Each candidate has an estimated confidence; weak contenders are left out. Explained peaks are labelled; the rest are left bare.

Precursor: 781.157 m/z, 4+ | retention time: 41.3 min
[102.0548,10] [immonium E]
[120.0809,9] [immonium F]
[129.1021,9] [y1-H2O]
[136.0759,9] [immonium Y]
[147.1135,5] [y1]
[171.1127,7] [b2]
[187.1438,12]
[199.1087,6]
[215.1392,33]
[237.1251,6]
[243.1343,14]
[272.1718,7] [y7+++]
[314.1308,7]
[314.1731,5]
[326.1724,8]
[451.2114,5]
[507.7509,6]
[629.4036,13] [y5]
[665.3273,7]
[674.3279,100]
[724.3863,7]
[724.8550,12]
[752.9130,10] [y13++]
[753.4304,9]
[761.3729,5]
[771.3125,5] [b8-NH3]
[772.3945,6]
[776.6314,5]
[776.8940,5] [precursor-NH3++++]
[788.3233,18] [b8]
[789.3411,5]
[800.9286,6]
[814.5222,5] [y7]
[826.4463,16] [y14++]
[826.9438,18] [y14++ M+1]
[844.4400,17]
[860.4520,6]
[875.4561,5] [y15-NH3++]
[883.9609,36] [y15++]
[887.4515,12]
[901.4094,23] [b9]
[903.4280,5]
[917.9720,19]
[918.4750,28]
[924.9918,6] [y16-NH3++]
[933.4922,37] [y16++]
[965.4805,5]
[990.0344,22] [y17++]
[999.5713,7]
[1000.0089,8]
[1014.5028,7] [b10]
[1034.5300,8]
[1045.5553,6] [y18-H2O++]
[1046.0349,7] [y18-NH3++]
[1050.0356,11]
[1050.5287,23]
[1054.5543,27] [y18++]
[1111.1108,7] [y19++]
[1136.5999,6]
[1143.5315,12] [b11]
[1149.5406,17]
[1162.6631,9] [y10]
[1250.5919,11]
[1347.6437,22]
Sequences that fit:
1. LGDNADMALIELVDFNEVYNAGKPKEKK: 0.90
Molecular formula: C138H221N35O45S
Share of listed intensity explained: 43%
Bond coverage: 13 of 27
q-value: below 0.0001
Protein match: Large ribosomal subunit protein bL17 (rplQ, F0RF19)
Protein's organism: Cellulophaga lytica
Order not fixed by the main ion series: L1-G2, D3-A8, N16-V18, Y19-A21, G22-K23, P24-K27

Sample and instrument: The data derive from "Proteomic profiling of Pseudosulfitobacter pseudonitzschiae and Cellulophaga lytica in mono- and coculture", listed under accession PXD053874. The study's record names Cellulophaga lytica and Pseudosulfitobacter pseudonitzschiae. The sample: material: cells from agar colonies; medium: RMAR agar (1.2% agar). The protease used was trypsin. Instrument: Orbitrap Exploris 480 (fragmentation by HCD).